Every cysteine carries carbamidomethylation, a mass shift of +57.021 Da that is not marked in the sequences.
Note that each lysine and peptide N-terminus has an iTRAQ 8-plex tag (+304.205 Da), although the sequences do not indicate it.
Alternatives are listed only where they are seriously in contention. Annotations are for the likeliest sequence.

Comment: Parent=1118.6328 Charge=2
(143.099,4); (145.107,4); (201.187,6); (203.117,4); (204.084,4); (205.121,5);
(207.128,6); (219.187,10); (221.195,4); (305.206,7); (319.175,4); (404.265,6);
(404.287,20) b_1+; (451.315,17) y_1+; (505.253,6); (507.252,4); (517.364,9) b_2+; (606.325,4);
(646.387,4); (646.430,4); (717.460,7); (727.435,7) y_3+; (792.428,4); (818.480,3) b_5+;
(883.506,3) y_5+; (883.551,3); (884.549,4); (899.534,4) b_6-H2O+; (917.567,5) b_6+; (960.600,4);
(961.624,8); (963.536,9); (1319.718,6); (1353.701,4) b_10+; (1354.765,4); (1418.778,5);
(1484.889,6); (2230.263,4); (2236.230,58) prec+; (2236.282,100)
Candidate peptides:
1. VLEATVSSFDGVFEK (almost certain)
Mass error: +11.7 ppm
Backbone bonds with an ion: 7 of 14
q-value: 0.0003
Organism: Arachis hypogaea
Precursor neutral mass: 2235.251 Da

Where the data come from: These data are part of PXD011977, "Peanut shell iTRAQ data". The sample was prepared from Arachis hypogaea. Experimental condition: run type: fraction series; material: shell; extract: high-pH reversed-phase peptide fraction; itraq channels: mixed treatment conditions. Peptides were generated by digestion with trypsin. The mass spectrometer used for acquisition was TripleTOF 5600.